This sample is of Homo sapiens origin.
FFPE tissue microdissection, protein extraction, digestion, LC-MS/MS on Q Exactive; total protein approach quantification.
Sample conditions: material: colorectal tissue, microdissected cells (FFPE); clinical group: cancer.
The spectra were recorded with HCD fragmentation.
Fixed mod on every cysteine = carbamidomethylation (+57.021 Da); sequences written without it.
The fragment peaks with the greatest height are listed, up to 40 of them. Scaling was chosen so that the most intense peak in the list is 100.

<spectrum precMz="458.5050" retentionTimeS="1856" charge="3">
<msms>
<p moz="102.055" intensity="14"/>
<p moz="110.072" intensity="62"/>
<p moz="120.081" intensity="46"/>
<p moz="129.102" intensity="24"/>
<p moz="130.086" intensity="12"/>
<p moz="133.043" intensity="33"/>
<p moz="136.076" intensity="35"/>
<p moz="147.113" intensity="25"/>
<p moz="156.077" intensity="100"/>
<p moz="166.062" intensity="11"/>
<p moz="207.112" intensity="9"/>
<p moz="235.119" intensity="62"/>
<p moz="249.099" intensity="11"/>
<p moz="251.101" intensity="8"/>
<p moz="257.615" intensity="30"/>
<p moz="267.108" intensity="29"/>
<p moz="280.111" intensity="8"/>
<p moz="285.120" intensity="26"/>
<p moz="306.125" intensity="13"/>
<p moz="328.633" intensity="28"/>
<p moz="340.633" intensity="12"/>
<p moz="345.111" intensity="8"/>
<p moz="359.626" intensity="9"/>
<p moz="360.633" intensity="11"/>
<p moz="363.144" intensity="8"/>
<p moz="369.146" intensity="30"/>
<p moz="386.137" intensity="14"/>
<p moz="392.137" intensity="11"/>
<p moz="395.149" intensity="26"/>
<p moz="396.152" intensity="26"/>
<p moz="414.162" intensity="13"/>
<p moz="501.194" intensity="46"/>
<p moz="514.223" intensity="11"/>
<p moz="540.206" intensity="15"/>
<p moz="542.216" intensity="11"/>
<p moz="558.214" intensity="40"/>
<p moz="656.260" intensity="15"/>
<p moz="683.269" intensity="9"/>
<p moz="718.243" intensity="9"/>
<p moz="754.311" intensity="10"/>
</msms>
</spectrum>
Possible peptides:
  PHCFNCGSEEH [99%]
PTMs: only the fixed ones | From protein: Zinc finger CCHC domain-containing protein 8 (ZCCHC8, Q6NZY4) | Location: 227-237 | Organism: Homo sapiens | Neutral mass: 1372.493 Da | Residues whose order the peaks leave open: P1-H2
Fragment annotation:
m/z 156.077: y1
m/z 285.120: y2
m/z 414.162: y3
m/z 501.194: y4
m/z 251.101: y4++
m/z 558.214: y5
m/z 718.243: y6
m/z 359.626: y6++
m/z 235.119: b2
m/z 395.149: b3
m/z 542.216: b4
m/z 656.260: b5
m/z 328.633: b5++
m/z 267.108: y2-H2O
m/z 396.152: y3-H2O
m/z 540.206: y5-H2O
m/z 514.223: a4
m/z 102.055: Imm-E
m/z 110.072: Imm-H
m/z 120.081: Imm-F
m/z 133.043: Imm-C(cam)